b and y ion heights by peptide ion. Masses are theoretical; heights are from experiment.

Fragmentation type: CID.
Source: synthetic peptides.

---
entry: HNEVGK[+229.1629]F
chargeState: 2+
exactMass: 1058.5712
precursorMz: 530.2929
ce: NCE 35
mass_to_charge: [447.753, 808.477, 580.366, 679.434, 252.109, 922.520, 480.220, 381.152, 461.763, 523.344, 166.086, 894.500, 269.124, 404.742, 537.242, 340.221]
abundance: [100, 77, 76, 70, 51, 49, 48, 29, 17, 12, 7, 4, 3, 3, 2, 1]
ion: ["b(6)++", "y(5)", "y(3)", "y(4)", "b(2)", "y(6)", "b(4)", "b(3)", "y(6)++", "y(2)", "y(1)", "b(6)", "b(5)++", "y(5)++", "b(5)", "y(4)++"]

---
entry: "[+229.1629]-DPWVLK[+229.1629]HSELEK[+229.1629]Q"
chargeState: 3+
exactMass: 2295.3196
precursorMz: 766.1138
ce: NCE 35
mass_to_charge: [976.572, 345.197, 599.373, 962.536, 667.903, 746.461, 728.930, 1099.594, 785.472, 504.334, 711.419, 775.940, 897.004, 727.398, 832.482, 835.006, 875.504, 633.377, 840.482, 628.329, 928.046, 550.301, 1075.632, 442.250, 1197.740]
abundance: [100, 28, 18, 17, 15, 15, 14, 11, 10, 9, 9, 9, 9, 7, 6, 6, 6, 5, 5, 4, 3, 2, 2, 1, 1]
ion: ["y(12)++", "b(1)", "b(6)++", "y(6)", "b(7)++", "y(4)", "y(8)++", "y(7)", "y(9)++", "y(2)", "b(8)++", "b(9)++", "b(11)++", "b(4)", "b(10)++", "y(10)++", "y(5)", "y(3)", "b(5)", "b(3)", "y(11)++", "y(7)++", "b(12)++", "b(2)", "b(6)"]

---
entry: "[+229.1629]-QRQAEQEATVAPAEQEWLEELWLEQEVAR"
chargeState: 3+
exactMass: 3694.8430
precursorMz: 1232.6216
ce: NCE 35
mass_to_charge: [1333.667, 1441.760, 1030.532, 1483.248, 998.500, 1370.723, 1401.701, 721.383, 1148.082, 1170.606, 1213.105, 1277.125, 1426.706, 844.452, 1091.540, 1514.785, 1547.770, 731.368, 1128.053, 1272.658, 1143.616, 1761.373, 602.326, 933.979, 1700.864, 636.331, 685.865, 1099.569, 1676.320, 1725.854, 1738.892, 970.527, 1163.571, 1609.850, 585.807, 805.428, 1271.654, 1363.669, 1611.799, 1829.907, 1957.965, 421.738, 514.330, 550.288, 713.426, 842.468, 869.950, 915.457, 1263.629, 1299.148, 1427.698, 1527.738, 1591.767, 572.311, 769.910, 979.486, 1538.812, 1866.951]
abundance: [100, 80, 76, 68, 64, 64, 64, 52, 52, 52, 52, 48, 48, 44, 44, 44, 40, 36, 36, 36, 32, 32, 28, 28, 28, 24, 20, 20, 20, 20, 20, 16, 16, 16, 12, 12, 12, 12, 12, 12, 12, 8, 8, 8, 8, 8, 8, 8, 8, 8, 8, 8, 8, 4, 4, 4, 4, 4]
ion: ["b(21)++", "b(11)", "y(8)", "b(23)++", "b(16)++", "b(10)", "y(11)", "b(11)++", "b(18)++", "b(8)", "y(20)++", "b(20)++", "b(22)++", "y(7)", "b(17)++", "y(12)", "b(24)++", "y(6)", "y(18)++", "y(10)", "y(9)", "b(28)++", "y(5)", "b(15)++", "y(13)", "b(9)++", "b(10)++", "b(7)", "b(26)++", "b(27)++", "b(14)", "b(6)", "y(19)++", "b(13)", "b(8)++", "b(13)++", "b(9)", "y(23)++", "b(25)++", "y(14)", "y(15)", "b(5)++", "b(2)", "b(7)++", "b(4)", "b(5)", "b(14)++", "y(14)++", "y(21)++", "y(22)++", "y(24)++", "y(26)++", "y(27)++", "y(9)++", "b(12)++", "y(15)++", "b(12)", "b(15)"]

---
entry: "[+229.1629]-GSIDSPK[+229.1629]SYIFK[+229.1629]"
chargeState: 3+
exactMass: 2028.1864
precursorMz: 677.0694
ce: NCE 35
mass_to_charge: [714.437, 602.335, 753.932, 523.344, 697.390, 572.342, 615.858, 636.428, 670.921, 886.524, 827.466, 376.276, 771.950, 799.492, 689.367, 872.008, 374.224, 487.308, 622.394, 828.492]
abundance: [100, 51, 11, 10, 9, 8, 6, 6, 6, 6, 5, 4, 4, 4, 3, 3, 2, 2, 2, 2]
ion: ["y(8)++", "b(4)", "b(10)++", "y(2)", "b(9)++", "b(7)++", "b(8)++", "y(3)", "y(7)++", "y(5)", "b(11)++", "y(1)", "y(9)++", "y(4)", "b(5)", "y(11)++", "b(2)", "b(3)", "y(6)++", "y(10)++"]

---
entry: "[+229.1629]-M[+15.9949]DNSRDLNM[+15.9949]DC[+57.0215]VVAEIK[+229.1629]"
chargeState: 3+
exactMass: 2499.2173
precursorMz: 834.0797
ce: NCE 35
mass_to_charge: [807.331, 727.316, 1047.607, 689.440, 1006.440, 376.276, 489.360, 618.402, 788.508, 1005.003, 1062.982, 482.721, 906.400]
abundance: [100, 33, 33, 25, 25, 17, 17, 17, 17, 17, 17, 8, 8]
ion: ["b(11)++", "b(10)++", "y(7)", "y(4)", "b(15)++", "y(1)", "y(2)", "y(3)", "y(5)", "y(15)++", "b(16)++", "b(6)++", "b(13)++"]

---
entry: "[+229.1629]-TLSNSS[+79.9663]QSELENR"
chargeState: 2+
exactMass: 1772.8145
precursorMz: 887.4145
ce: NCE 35
mass_to_charge: [531.289, 747.363, 875.422, 645.377, 444.302, 289.162, 1243.541, 1485.667, 660.331, 732.409, 331.218, 418.204, 1330.527, 1356.625, 1129.452, 1042.420, 1443.611, 1599.710, 1027.466, 722.309, 521.714, 899.407, 1114.498, 622.251, 438.215, 565.230, 665.767]
abundance: [100, 58, 51, 44, 41, 40, 32, 32, 30, 27, 23, 21, 19, 18, 15, 12, 12, 8, 7, 6, 4, 4, 4, 3, 2, 2, 2]
ion: ["y(4)", "y(6)", "y(7)", "b(4)", "b(2)", "y(2)", "b(9)", "b(11)", "y(5)", "b(5)", "b(1)", "y(3)", "y(11)", "b(10)", "y(9)", "y(8)", "y(12)", "b(12)", "b(7)", "y(12)++", "y(8)++", "b(6)", "b(8)", "y(10)++", "y(7)++", "y(9)++", "y(11)++"]

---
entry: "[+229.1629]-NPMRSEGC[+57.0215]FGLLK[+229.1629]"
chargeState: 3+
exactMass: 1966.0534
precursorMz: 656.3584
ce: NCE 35
mass_to_charge: [812.431, 489.360, 376.276, 683.316, 739.858, 796.400, 472.745, 344.213, 1023.586, 581.271, 806.534, 602.444, 572.306, 364.707, 659.465, 620.334, 408.223, 501.255, 698.384, 815.440, 944.482, 1152.628, 1239.661, 576.818, 763.905, 301.726, 403.771, 441.266, 966.564, 1001.504, 1365.624, 1478.708, 1591.792, 330.236, 483.786, 512.297, 728.407, 1161.534, 1308.603]
abundance: [100, 51, 44, 33, 26, 25, 24, 23, 22, 17, 17, 16, 12, 9, 8, 6, 4, 4, 4, 4, 4, 4, 4, 3, 3, 2, 2, 2, 2, 2, 2, 2, 2, 1, 1, 1, 1, 1, 1]
ion: ["y(12)++", "y(2)", "y(1)", "b(10)++", "b(11)++", "b(12)++", "b(6)++", "b(1)", "y(7)", "b(8)++", "y(5)", "y(3)", "b(3)", "b(4)++", "y(4)", "y(9)++", "b(5)++", "b(7)++", "y(10)++", "b(5)", "b(6)", "y(8)", "y(9)", "y(8)++", "y(11)++", "y(3)++", "y(5)++", "b(2)", "y(6)", "b(7)", "b(10)", "b(11)", "b(12)", "y(4)++", "y(6)++", "y(7)++", "b(4)", "b(8)", "b(9)"]

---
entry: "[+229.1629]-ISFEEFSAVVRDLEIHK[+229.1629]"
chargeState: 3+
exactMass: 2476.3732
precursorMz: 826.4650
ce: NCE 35
mass_to_charge: [805.425, 1068.070, 926.488, 376.276, 983.572, 626.419, 1051.560, 513.335, 748.443, 868.545, 982.508, 706.397, 886.499, 343.254, 835.440, 1494.815, 1024.554, 747.911, 1069.540, 1495.879, 951.020, 1239.646, 704.927, 755.461, 430.286, 669.409, 1140.578, 861.967, 1338.714, 313.713, 577.355, 1139.673, 1408.847, 1238.742, 1609.842, 1965.053, 434.776, 1851.969]
abundance: [100, 74, 60, 43, 29, 26, 26, 21, 21, 21, 19, 18, 18, 16, 15, 15, 14, 13, 13, 13, 8, 8, 7, 7, 6, 6, 6, 5, 5, 3, 3, 3, 3, 2, 2, 2, 1, 1]
ion: ["b(12)++", "y(16)++", "b(14)++", "y(1)", "y(6)", "y(3)", "b(16)++", "y(2)", "y(11)++", "y(5)", "b(6)", "b(4)", "y(13)++", "b(1)", "b(5)", "b(11)", "y(15)++", "b(11)++", "b(7)", "y(11)", "y(14)++", "b(9)", "y(10)++", "y(4)", "b(2)", "y(9)++", "b(8)", "b(13)++", "b(10)", "y(3)++", "b(3)", "y(7)", "y(10)", "y(8)", "b(12)", "b(15)", "y(5)++", "b(14)"]

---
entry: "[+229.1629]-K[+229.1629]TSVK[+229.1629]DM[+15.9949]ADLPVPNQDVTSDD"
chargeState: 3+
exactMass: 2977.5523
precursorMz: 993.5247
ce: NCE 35
mass_to_charge: [840.484, 897.026, 673.934, 945.552, 1186.522, 995.087, 1299.606, 1271.711, 1100.634, 782.970, 874.576, 1164.664, 1222.177, 616.421, 747.452, 437.151, 437.792, 536.220, 587.428, 779.305, 1052.999, 1346.861, 651.247, 775.508, 893.348, 1043.613, 1632.706]
abundance: [100, 63, 22, 17, 13, 12, 12, 11, 6, 5, 4, 4, 4, 3, 3, 2, 2, 2, 2, 2, 2, 2, 1, 1, 1, 1, 1]
ion: ["b(9)++", "b(10)++", "b(6)++", "b(11)++", "y(11)", "b(12)++", "y(12)", "b(17)++", "b(14)++", "b(8)++", "b(4)", "b(15)++", "b(16)++", "b(5)++", "b(7)++", "y(4)", "b(4)++", "y(5)", "b(1)", "y(7)", "y(17)++", "b(6)", "y(6)", "b(3)", "y(8)", "b(13)++", "y(15)"]

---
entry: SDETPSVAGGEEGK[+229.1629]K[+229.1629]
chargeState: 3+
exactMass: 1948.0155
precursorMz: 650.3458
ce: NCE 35
mass_to_charge: [758.940, 617.241, 581.845, 809.464, 433.157, 710.414, 553.335, 716.310, 787.347, 873.986, 376.276, 666.898, 203.066, 332.109, 395.781, 460.302, 524.824, 530.209, 790.555, 844.368]
abundance: [100, 48, 19, 10, 9, 7, 5, 5, 5, 4, 3, 3, 2, 2, 2, 2, 2, 2, 1, 1]
ion: ["y(11)++", "b(6)", "y(7)++", "y(12)++", "b(4)", "y(10)++", "y(6)++", "b(7)", "b(8)", "y(13)++", "y(1)", "y(9)++", "b(2)", "b(3)", "y(3)++", "y(4)++", "y(5)++", "b(5)", "y(3)", "b(9)"]